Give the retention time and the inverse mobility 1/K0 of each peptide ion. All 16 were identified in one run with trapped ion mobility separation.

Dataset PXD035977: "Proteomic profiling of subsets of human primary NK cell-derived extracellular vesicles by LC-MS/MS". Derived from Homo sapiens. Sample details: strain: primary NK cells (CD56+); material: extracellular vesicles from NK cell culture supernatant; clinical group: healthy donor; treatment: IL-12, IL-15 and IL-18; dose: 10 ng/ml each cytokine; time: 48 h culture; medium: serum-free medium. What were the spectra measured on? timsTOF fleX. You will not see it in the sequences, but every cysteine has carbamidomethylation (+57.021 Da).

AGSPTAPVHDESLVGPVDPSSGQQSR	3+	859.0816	21.6	0.947
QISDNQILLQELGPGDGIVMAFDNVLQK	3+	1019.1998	61.4	1.080
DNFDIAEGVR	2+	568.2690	24.5	0.856
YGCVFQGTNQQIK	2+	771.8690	18.7	1.026
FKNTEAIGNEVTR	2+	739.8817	11.8	1.000
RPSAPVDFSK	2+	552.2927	11.2	0.861
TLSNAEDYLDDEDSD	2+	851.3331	29.3	1.046
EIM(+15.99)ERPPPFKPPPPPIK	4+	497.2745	22.2	0.868
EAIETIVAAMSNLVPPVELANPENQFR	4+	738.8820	63.5	0.971
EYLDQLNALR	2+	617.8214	30.1	0.917
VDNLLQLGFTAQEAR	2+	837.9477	39.5	1.079
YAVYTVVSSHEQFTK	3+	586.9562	23.0	0.856
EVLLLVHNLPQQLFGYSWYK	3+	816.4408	55.5	1.060
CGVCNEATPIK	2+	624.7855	11.7	0.900
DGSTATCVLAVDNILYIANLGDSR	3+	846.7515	59.2	1.060
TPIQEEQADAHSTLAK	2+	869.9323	12.6	1.146